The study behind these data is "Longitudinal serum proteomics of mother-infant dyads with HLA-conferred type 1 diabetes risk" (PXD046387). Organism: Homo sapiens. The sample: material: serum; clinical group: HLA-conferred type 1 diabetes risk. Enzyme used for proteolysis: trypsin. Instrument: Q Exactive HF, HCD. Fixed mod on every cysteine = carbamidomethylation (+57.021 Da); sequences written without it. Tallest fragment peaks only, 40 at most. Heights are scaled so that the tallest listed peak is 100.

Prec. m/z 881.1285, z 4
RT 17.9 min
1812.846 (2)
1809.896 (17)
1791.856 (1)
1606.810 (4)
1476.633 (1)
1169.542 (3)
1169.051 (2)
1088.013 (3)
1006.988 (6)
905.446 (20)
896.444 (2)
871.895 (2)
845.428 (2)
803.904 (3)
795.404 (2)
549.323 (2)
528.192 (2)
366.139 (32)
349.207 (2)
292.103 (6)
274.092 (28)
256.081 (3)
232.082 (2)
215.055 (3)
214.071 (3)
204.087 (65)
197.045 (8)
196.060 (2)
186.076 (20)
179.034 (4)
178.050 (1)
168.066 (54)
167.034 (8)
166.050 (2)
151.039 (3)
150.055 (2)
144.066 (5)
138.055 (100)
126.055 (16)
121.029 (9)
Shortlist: unassigned
Observed mass: 3520.485 Da